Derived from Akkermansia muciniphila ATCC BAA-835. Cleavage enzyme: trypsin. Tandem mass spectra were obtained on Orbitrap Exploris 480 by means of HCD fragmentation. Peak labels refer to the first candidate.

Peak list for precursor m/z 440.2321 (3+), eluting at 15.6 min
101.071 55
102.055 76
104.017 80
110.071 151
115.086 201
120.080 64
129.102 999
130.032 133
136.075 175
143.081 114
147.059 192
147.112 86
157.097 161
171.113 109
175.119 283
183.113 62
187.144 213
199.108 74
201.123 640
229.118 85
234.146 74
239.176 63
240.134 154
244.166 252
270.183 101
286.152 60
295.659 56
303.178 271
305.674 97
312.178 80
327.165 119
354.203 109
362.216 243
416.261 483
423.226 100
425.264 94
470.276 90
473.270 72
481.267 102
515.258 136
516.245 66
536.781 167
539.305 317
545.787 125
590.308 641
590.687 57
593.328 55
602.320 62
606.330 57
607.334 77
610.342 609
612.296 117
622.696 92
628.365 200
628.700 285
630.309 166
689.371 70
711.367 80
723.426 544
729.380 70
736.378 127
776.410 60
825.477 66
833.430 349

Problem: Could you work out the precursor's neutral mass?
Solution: 1317.674 Da, the result of (m/z minus 1.00728) times 3.

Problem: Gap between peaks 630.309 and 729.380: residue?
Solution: The separation is 99.071, consistent with valine (V) at residue mass 99.068.

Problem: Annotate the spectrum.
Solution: {"101.071": "Imm-Q", "102.055": "Imm-E", "175.119": "y1", "201.123": "a2", "229.118": "b2", "286.152": "y2-NH3", "295.659": "y4++", "303.178": "y2", "416.261": "y3", "481.267": "y8++", "536.781": "y9-H2O++", "545.787": "y9++", "590.308": "y4", "593.328": "y10-H2O++", "612.296": "b6-H2O", "630.309": "b6", "689.371": "y5", "711.367": "b7-H2O", "729.380": "b7", "776.410": "y6", "833.430": "y7"}

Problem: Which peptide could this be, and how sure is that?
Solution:
- DLEKGSVC(+71.04)LQR (0.90)

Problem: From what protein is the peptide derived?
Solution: Proline--tRNA ligase (proS, B2UL92), residues 376 to 386.

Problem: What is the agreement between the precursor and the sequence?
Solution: The error is +2.6 ppm, given a calculated m/z of 440.2310.